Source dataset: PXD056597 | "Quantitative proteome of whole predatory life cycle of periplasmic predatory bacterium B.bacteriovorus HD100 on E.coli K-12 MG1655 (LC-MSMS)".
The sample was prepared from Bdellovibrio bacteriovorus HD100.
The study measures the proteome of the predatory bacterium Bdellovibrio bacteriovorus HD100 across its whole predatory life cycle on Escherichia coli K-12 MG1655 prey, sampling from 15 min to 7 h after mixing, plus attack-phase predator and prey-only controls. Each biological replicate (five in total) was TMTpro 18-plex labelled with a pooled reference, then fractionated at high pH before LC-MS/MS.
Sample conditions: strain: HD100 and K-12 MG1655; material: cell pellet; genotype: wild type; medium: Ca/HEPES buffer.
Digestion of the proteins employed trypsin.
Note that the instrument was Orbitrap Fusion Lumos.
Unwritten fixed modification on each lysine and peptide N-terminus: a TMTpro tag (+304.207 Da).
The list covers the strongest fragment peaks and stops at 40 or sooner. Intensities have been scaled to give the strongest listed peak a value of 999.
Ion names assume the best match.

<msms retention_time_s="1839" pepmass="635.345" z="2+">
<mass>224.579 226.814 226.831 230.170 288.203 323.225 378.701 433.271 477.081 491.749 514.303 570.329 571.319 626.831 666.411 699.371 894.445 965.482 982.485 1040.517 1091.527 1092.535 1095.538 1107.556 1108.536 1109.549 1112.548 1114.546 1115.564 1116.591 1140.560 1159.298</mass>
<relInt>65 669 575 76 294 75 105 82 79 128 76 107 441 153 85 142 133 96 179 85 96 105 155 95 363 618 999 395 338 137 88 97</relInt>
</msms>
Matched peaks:
y5 571.319
y2 288.203
b7 982.485
parent-NH3++ 626.831
b4 699.371
y8 894.445
b7++ 491.749
b3 570.329
b5++ 378.701
b2 433.271
y4 514.303
Match: AGHEGPELR
Match confidence: secure
Calculated monoisotopic mass: 1268.6798 Da; Protein: Uncharacterized protein (Bd0794, Q6MPQ3); Location: 70-78; Measured neutral mass: 1268.675 Da; Order not shown by the fragments: P6-E7, L8-R9